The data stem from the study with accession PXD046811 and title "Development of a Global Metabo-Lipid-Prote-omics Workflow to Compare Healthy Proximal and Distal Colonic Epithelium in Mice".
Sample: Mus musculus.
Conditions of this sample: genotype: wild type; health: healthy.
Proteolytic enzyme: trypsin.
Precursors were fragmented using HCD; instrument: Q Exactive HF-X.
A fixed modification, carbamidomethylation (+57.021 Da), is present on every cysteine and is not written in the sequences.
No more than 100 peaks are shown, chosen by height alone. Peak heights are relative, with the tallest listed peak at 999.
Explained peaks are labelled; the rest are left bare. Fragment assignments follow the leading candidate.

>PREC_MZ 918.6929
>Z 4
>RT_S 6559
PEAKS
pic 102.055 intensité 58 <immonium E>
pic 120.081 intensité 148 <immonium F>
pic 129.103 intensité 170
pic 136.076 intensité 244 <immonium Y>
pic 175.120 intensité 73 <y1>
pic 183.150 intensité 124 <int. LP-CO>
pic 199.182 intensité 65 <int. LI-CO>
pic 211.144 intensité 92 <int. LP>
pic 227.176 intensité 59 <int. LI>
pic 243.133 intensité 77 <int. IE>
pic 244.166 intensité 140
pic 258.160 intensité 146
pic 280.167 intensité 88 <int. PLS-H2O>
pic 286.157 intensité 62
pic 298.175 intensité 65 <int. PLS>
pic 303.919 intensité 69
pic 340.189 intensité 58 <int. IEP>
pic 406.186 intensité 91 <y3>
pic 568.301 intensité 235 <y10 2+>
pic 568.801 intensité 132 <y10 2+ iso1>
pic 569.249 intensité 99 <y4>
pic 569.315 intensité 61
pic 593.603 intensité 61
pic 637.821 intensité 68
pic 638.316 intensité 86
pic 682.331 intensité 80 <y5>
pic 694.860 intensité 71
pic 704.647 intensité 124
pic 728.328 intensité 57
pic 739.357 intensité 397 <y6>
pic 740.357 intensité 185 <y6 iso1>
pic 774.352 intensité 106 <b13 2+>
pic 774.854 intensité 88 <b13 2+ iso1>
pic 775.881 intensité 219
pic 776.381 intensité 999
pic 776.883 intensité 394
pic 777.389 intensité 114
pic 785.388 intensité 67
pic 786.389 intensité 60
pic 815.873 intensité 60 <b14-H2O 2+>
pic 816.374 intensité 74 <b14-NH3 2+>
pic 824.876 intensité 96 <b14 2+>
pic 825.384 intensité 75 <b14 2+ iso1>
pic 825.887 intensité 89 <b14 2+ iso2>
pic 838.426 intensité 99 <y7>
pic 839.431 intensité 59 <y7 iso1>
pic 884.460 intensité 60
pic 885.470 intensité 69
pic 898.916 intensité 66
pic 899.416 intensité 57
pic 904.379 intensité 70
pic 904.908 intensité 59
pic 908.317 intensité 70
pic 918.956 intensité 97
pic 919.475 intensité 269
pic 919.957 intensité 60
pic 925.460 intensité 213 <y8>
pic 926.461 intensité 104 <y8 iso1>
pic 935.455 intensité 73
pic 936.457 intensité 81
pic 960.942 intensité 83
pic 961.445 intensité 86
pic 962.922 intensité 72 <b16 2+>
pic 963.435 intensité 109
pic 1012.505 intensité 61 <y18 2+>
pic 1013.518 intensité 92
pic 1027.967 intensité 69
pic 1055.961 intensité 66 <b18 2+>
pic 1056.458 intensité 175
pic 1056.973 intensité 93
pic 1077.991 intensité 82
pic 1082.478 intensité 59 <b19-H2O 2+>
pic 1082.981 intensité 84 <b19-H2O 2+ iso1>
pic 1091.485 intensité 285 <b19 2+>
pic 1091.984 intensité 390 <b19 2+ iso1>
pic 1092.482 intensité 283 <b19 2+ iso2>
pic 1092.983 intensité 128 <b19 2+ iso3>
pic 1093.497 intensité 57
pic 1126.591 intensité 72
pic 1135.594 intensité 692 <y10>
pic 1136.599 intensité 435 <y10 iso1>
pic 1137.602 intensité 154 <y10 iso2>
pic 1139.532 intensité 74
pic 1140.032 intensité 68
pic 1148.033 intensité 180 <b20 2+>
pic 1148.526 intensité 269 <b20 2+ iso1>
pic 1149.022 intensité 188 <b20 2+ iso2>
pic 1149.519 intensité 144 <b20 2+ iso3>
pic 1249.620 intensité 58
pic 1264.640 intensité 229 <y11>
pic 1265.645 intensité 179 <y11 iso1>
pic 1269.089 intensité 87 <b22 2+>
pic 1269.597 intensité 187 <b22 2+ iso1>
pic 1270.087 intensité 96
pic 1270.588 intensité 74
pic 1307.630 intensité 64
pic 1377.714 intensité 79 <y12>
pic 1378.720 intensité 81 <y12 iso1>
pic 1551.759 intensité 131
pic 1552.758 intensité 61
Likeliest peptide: HNADFCYKLPDSVTFEEGALIEPLSVGIYACR
Est. probability: 99%
Mods: only the fixed ones
Elemental formula: C164H247N41O51S2
Theoretical neutral mass: 3670.7436 Da
Intensity explained: 58%